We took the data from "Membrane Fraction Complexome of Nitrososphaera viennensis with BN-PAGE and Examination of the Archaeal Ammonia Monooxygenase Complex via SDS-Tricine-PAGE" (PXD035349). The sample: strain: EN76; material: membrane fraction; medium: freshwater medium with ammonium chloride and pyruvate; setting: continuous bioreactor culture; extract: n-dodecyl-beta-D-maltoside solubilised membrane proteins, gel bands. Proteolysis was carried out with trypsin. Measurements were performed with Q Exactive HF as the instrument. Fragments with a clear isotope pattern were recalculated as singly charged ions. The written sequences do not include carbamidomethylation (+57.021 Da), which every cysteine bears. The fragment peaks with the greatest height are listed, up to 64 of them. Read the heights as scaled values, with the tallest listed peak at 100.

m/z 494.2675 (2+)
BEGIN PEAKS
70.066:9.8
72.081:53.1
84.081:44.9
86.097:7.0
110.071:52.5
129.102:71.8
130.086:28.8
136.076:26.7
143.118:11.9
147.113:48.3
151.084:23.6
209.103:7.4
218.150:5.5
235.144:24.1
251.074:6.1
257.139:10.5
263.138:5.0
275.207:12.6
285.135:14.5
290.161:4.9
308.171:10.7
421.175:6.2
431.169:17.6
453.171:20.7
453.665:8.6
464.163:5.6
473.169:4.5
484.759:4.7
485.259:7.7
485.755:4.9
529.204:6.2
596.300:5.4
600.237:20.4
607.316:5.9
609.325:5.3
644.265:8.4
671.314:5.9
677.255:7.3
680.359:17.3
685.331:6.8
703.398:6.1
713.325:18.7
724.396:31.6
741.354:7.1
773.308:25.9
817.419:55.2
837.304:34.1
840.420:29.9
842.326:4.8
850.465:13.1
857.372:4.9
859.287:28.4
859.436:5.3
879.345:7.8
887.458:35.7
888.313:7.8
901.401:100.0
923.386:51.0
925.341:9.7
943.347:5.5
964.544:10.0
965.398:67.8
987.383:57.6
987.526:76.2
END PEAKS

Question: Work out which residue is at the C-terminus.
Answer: It is lysine (K).

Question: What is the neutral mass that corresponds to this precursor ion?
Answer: The m/z less the proton mass (1.00728), all multiplied by 2, is 986.520 Da.

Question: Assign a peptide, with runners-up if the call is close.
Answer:
1. AVHAVEYAK - probable, 95%

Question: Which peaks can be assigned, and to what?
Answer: y1 +K (147.113), y2 +A (218.150), y5 +VEY (609.325), y6 +A (680.359), y7 +H (817.419), b3 +AVH (308.171), b6 +AVE (607.316), y1-H2O (129.102), y1-NH3 (130.086), b3-H2O (290.161), a2 (143.118), p-H2O²⁺ (485.259), p-NH3²⁺ (485.755), p (987.526), Imm-V (72.081), Imm-K-NH3 (84.081), Imm-H (110.071), Imm-Y (136.076)
Likely co-fragmented peptide: HFEDAIKK, charge 2, m/z 494.27; its peaks: y2 (275.207), b2 (285.135), b4 (529.204), b5 (600.237), y6 (703.398), b6 (713.325), y7 (850.465)